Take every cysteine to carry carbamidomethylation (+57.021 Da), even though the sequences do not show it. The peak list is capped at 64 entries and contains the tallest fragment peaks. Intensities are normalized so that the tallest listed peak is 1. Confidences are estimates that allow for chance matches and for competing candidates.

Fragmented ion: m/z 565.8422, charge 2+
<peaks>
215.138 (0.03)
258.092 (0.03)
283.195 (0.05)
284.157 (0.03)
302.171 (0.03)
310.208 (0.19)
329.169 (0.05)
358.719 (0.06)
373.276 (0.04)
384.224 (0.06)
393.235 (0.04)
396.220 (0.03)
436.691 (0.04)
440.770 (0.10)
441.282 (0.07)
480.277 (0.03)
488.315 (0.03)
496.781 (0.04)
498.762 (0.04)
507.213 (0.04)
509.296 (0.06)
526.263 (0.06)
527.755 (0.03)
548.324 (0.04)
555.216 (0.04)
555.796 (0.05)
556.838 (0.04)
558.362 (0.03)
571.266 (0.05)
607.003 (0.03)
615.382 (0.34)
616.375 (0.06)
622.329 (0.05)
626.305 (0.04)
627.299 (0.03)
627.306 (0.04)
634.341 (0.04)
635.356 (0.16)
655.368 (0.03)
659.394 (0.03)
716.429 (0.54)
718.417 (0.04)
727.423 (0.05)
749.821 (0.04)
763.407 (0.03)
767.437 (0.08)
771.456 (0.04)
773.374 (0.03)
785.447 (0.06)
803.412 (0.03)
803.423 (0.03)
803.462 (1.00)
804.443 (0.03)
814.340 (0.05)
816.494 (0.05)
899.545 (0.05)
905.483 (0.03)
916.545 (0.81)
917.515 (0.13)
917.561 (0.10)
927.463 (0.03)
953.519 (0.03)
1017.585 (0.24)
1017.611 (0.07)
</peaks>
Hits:
#1 ITISTGGGALLK [confident]
Error: -0.7 ppm; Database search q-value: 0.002; Protein: Phosphoglycerate kinase (NEF87_004365, A0ABY6HXD5); Protein positions: 374-385; Neutral mass: 1129.670 Da; Residues the ladder does not order: G7-A9, L10-K12
Matched peaks: b2 215.138; TIS internal 302.171; b3-H2O 310.208; y8^2+ 358.719; y3 373.276; y9-H2O^2+ 393.235; y11^2+ 509.296; p-H2O^2+ 556.838; y6 558.362; y7 615.382; y8 716.429; y9-H2O 785.447; y9 803.462; y10 916.545; y11 1017.585

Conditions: Source species: Candidatus Lokiarchaeum ossiferum. Sample details: material: formaldehyde-crosslinked cell lysate; treatment: IgG beads (control); extract: immunoprecipitation, on-bead digest. Digested with trypsin. What were the spectra measured on? timsTOF HT.